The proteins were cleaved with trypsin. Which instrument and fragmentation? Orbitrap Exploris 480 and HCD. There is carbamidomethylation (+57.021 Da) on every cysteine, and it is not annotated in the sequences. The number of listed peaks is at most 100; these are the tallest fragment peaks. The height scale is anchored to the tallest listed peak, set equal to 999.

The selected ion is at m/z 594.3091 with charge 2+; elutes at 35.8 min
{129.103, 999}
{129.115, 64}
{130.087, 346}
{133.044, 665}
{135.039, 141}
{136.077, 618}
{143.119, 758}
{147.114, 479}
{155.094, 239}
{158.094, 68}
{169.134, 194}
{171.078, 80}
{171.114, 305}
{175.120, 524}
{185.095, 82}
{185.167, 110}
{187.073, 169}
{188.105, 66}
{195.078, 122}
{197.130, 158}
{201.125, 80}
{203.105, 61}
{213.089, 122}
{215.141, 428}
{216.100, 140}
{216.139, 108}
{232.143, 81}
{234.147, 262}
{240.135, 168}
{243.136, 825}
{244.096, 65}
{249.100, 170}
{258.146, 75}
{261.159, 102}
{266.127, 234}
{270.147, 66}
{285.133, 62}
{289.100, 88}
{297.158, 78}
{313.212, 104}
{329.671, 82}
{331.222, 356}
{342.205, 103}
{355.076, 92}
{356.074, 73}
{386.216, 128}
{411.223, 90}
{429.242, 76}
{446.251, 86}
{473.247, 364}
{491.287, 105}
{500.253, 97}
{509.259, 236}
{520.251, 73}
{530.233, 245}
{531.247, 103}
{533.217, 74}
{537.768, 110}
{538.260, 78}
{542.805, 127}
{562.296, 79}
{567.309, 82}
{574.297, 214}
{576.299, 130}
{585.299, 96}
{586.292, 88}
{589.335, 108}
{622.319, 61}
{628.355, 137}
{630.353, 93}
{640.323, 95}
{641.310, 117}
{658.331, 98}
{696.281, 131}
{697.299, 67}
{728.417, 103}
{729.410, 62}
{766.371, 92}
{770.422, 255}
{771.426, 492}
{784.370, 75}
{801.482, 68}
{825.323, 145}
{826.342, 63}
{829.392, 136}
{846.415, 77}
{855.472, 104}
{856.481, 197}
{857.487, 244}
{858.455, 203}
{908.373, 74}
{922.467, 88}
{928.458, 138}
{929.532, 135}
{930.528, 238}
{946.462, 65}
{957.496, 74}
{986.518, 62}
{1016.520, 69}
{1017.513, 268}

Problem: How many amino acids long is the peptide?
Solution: The peptide is 10 residues long.

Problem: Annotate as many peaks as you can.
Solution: 175.120 y1 +R, 331.222 y2 +R, 446.251 y3 +D, 658.331 y5 +PD, 329.671 y5++, 846.415 y7 +ST, 473.247 y8++ +V, 537.768 y9++ +E, 243.136 b2 +IE, 342.205 b3 +V, 429.242 b4 +S, 158.094 y1-NH3, 313.212 y2-H2O, 640.323 y5-H2O, 641.310 y5-NH3, 829.392 y7-NH3, 928.458 y8-NH3, 411.223 b4-H2O, 215.141 a2, 585.299 prec-H2O++, 129.115 imm R

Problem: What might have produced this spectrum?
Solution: IEVSTPDDRR
Probability correct: 0.99